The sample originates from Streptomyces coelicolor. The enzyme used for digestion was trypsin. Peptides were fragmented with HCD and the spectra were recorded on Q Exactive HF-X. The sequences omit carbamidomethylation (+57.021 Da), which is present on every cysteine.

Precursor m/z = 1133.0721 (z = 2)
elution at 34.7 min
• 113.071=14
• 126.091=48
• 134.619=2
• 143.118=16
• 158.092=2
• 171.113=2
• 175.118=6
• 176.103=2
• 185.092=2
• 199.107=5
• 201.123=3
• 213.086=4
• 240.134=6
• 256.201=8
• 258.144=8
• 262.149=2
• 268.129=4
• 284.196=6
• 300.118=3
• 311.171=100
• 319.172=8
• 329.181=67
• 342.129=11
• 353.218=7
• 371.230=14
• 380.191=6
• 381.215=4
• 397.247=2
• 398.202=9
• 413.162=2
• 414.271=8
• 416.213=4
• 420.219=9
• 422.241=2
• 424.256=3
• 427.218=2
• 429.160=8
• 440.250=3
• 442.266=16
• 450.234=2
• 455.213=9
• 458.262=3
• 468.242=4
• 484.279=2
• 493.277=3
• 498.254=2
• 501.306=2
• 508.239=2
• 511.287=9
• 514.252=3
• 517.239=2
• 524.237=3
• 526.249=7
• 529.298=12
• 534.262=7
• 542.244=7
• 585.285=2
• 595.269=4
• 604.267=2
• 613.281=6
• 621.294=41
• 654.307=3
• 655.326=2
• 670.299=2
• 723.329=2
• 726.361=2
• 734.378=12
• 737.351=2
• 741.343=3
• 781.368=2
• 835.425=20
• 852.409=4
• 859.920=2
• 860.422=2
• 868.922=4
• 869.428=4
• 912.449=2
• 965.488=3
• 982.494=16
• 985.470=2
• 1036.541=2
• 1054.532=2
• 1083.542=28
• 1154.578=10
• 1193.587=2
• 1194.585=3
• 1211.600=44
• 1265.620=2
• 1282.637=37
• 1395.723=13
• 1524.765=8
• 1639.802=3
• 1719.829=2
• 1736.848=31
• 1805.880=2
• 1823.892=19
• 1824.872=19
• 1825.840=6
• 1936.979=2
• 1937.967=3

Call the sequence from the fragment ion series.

For precursor m/z 1133.0721 and charge 2+: neutral mass 2264.130 Da.

Stepping through the y ions from the C-terminus, beginning from water plus a proton (19.018):
y1 175.118: +156.100 = R
y2 262.149: +87.031 = S
y3 319.172: +57.023 = G
y4 420.219: +101.047 = T
y5 534.262: +114.043 = N
y6 621.294: +87.032 = S
y7 734.378: +113.084 = L/I
y8 835.425: +101.047 = T
y9 982.494: +147.069 = F
y10 1083.542: +101.048 = T
y11 1154.578: +71.036 = A
y12 1211.600: +57.022 = G
y13 1282.637: +71.037 = A
y14 1395.723: +113.086 = L/I
y15 1524.765: +129.042 = E
y16 1639.802: +115.037 = D
y17 1736.848: +97.046 = P
Going from the last y ion to the whole peptide (MH+): 528.29 = residues left unassigned

Series: b; read from: N-terminus; start: a proton (1.007):
b? 329.181: +328.174 = residues left unassigned
b? 442.266: +113.085 = L/I
b? 529.298: +87.032 = S
b? 1054.532: +525.234 = residues left unassigned

These steps get as far as <gap 328.174>LSPDELAGATFTLSNTGSR, leaving the gaps open. L is written for L/I.

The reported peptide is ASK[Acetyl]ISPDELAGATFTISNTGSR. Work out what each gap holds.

ASK[Acetyl] accounts for the 328.174 gap (calc. 328.175).
Total: 2264.128 Da calculated, 2264.130 Da from the precursor.

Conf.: almost certain, 99%
Interpreted peaks:
126.091: imm. K(ac)-NH3
143.118: imm. K(ac)
158.092: y(1)-NH3
175.118: y(1)
185.092: internal-SP
201.123: internal-IS
213.086: internal-PD
240.134: internal-SK[Acetyl]-H2O
256.201: internal-K[Acetyl]I-CO
258.144: internal-SK[Acetyl]
262.149: y(2)
284.196: internal-K[Acetyl]I
300.118: internal-SPD
311.171: b(3)-H2O
319.172: y(3)
329.181: b(3)
342.129: internal-PDE
353.218: internal-SK[Acetyl]I-H2O
371.230: internal-SK[Acetyl]I
414.271: a(4)
416.213: internal-TISN
420.219: y(4)
424.256: b(4)-H2O
429.160: internal-SPDE
442.266: b(4)
455.213: internal-PDEL
458.262: internal-SK[Acetyl]IS
501.306: a(5)
511.287: b(5)-H2O
517.239: y(5)-NH3
526.249: internal-PDELA
529.298: b(5)
534.262: y(5)
604.267: y(6)-NH3
621.294: y(6)
734.378: y(7)
835.425: y(8)
852.409: b(8)-H2O
859.920: y(17)-H2O²⁺
860.422: y(17)-H2O²⁺ isotope
868.922: y(17)²⁺
869.428: y(17)²⁺ isotope
912.449: y(18)²⁺
965.488: b(9)-H2O
982.494: y(9)
1054.532: b(10)
1083.542: y(10)
1154.578: y(11)
1193.587: y(12)-H2O
1194.585: y(12)-H2O isotope
1211.600: y(12)
1282.637: y(13)
1395.723: y(14)
1524.765: y(15)
1639.802: y(16)
1719.829: y(17)-NH3
1736.848: y(17)
1805.880: y(18)-H2O